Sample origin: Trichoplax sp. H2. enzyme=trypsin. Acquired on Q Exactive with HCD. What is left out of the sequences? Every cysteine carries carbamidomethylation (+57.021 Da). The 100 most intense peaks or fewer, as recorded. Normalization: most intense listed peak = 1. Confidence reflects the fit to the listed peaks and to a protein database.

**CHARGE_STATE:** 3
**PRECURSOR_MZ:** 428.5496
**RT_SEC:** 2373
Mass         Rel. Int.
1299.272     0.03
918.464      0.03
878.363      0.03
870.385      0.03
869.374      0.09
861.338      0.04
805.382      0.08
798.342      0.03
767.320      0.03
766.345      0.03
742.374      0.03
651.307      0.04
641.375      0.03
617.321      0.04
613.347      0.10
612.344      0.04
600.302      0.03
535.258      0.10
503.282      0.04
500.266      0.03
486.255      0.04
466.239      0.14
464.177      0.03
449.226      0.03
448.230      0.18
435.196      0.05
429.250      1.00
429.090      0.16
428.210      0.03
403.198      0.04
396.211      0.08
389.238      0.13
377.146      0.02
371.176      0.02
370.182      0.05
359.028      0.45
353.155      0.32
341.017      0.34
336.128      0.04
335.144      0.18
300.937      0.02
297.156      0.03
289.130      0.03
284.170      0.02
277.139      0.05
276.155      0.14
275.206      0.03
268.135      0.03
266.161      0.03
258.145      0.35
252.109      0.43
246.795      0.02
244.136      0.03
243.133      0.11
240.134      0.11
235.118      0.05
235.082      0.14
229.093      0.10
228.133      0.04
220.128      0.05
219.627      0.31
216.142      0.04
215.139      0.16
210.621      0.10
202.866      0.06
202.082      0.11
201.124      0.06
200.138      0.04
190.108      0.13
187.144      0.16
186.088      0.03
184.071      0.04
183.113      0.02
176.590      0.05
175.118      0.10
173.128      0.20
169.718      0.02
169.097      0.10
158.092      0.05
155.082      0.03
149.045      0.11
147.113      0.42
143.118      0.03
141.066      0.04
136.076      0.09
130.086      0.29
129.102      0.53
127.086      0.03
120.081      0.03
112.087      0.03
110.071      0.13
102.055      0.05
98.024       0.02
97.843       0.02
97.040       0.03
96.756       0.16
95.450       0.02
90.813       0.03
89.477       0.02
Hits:
  NHTISNNNIEK (0.99)
Formula: C52H86N18O20
Theoretical neutral mass: 1282.6266 Da
Bond coverage: 9 of 10
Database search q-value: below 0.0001
Source protein: Dynamin-like GTPase OPA1, mitochondrial (TRIADDRAFT_27324, B3RZ80)
Position in protein: 518-528
Neutral mass: 1282.627 Da
Residues the ladder does not order: N1-H2
Annotation: imm. E = 102.055 | imm. H = 110.071 | y1-H2O = 129.102 | y1-NH3 = 130.086 | y1 = 147.113 | b2-NH3 = 235.082 | b2 = 252.109 | y2-H2O = 258.145 | b5-H2O++ = 268.135 | y2 = 276.155 | b5++ = 277.139 | b3-H2O = 335.144 | b3-NH3 = 336.128 | b3 = 353.155 | y3 = 389.238 | b4-H2O = 448.230 | b4 = 466.239 | y4-NH3 = 486.255 | y4 = 503.282 | b5-H2O = 535.258 | y5-NH3 = 600.302 | y5 = 617.321 | b8-NH3 = 878.363